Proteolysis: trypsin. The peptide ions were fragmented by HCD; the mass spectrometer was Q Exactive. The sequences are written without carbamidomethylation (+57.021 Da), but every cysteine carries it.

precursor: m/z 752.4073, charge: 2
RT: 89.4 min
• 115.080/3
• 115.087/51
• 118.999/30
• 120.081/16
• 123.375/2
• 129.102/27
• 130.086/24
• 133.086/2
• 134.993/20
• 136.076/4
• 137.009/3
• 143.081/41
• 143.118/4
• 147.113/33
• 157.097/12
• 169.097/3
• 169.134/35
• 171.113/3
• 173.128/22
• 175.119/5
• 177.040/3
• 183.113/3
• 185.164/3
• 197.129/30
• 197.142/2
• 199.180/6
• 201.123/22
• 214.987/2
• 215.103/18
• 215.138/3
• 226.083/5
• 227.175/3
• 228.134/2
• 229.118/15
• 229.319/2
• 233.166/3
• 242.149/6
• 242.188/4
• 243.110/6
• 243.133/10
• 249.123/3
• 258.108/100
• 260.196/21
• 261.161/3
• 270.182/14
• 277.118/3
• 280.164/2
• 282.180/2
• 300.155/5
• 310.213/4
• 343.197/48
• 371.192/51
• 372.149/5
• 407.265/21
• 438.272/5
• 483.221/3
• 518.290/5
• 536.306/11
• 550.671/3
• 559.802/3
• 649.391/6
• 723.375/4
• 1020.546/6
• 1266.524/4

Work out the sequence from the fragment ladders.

A precursor at m/z 752.4073 with charge 2+ means a neutral mass of 1502.800 Da.

y-ion series, C-terminus onward, starting at 19.018 (water plus a proton):
y1 147.113: +128.095 = K
y2 260.196: +113.083 = L/I
y3 407.265: +147.069 = F
y4 536.306: +129.041 = E
y5 649.391: +113.085 = L/I
MH+ - last y ion: 854.42 = a gap (residues unknown)

For the b series, read from the N-terminus and start from a proton (1.007):
b 143.081: +142.074 = perhaps A + A
b 258.108: +115.027 = D
b 371.192: +113.084 = L/I

Given the precursor mass, the b ion at 371.192 and the y ion at 649.391 break bonds that are 484.23 apart: a gap (residues unknown)

Result: [142.074 Da]DL[484.23 Da]LEFLK, incomplete where a mass is shown. Read L as L or I.

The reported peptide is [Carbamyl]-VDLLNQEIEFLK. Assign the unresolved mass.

142.074 = [Carbamyl]-V (calculated 142.074)
484.23 = LNQE (calculated 484.228)
The whole peptide comes to 1502.798 Da, against 1502.800 measured.

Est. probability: 0.90
Peak annotations:
y1 +K	147.113
y2 +L	260.196
y3 +F	407.265
y4 +E	536.306
y5 +I	649.391
b1 +[Carbamyl]-V	143.081
b2 +D	258.108
b3 +L	371.192
y1-H2O	129.102
y1-NH3	130.086
y2-H2O	242.188
a1	115.087
a3	343.197
internal LL-CO	199.180
internal DL-CO	201.123
internal EI-CO	215.138
internal LL	227.175
internal LN	228.134
internal DL	229.118
internal FL-CO	233.166
internal NQ	243.110
internal EI	243.133
internal EF-CO	249.123
internal FL	261.161
internal EF	277.118
internal NQE	372.149
F immonium	120.081